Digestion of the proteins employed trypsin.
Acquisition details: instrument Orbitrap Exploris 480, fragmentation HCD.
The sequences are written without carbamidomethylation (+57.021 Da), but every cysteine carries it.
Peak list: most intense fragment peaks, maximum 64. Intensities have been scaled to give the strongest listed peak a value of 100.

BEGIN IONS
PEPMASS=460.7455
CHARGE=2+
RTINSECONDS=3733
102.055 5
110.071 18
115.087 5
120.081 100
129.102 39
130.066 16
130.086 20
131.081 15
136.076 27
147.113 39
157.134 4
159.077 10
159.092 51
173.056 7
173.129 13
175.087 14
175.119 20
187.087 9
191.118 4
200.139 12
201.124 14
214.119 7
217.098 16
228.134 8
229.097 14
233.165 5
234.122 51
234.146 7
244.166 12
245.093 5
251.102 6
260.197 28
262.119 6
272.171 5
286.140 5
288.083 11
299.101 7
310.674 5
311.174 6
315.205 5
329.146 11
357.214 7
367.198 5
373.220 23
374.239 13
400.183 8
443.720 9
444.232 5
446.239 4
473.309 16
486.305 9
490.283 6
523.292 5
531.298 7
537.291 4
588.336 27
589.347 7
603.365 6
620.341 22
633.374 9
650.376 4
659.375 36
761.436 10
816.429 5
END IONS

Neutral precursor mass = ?
A neutral mass of 919.476 Da follows from (m/z − 1.00728) × 2.

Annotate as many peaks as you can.
120.081 → immonium F
234.122 → a2
147.113 → y1
129.102 → y1-H2O
659.375 → y6
260.197 → y2
588.336 → y5
130.086 → y1-NH3
473.309 → y4
374.239 → y3
329.146 → int. DVN
400.183 → int. ADVN
357.214 → y3-NH3
262.119 → b2
286.140 → int. ADV
245.093 → b2-NH3

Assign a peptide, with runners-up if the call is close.
1. NFADVNLK	secure, 99%

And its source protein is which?
Serpin-5 (692688, Q6Q2D5), residues 260 to 267.

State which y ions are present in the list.
y1, y2, y3, y4, y5 and y6.

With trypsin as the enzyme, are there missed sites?
Zero missed sites.